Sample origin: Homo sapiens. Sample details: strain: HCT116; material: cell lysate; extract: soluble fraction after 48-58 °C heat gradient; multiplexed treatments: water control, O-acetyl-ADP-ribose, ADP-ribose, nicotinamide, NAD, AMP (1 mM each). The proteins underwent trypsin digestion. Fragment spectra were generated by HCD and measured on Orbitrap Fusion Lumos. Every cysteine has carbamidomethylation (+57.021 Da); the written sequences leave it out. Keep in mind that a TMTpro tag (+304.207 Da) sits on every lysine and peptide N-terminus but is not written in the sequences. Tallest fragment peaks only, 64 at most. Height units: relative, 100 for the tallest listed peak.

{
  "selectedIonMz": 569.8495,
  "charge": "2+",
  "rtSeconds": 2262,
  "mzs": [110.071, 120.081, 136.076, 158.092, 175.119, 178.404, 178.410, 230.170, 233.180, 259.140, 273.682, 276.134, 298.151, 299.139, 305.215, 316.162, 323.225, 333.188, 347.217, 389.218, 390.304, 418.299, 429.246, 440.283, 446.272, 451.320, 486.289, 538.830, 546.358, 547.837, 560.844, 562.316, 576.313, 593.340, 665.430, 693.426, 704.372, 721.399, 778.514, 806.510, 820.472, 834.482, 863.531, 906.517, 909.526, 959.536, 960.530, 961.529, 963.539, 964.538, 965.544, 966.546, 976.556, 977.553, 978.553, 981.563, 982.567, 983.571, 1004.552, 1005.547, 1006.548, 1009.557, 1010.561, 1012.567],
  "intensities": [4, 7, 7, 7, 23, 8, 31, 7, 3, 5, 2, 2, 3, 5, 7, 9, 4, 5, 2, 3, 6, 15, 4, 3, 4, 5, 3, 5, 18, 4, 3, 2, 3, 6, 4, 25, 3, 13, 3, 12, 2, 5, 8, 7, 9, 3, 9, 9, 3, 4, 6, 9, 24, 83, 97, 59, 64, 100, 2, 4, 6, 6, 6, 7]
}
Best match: IQFLGTR
How sure: tentative
Not ruled out: LQFLGTR, tentative
The sequence fits with Ile and with Leu.
Peak identities (top candidate): y1+ at 175.119 | y3+ at 333.188 | y4+ at 446.272 | y5+ at 593.340 | y6+ at 721.399 | b1+ at 418.299 | b2+ at 546.358 | b3+ at 693.426 | b4+ at 806.510 | b5+ at 863.531 | y1-NH3+ at 158.092 | y2-NH3+ at 259.140 | y3-NH3+ at 316.162 | y4-NH3+ at 429.246 | y5-NH3+ at 576.313 | y6-NH3+ at 704.372 | a1+ at 390.304 | a3+ at 665.430 | a4+ at 778.514 | prec-H2O++ at 560.844 | internal QFL at 389.218 | imm F at 120.081 | intact tag at 305.215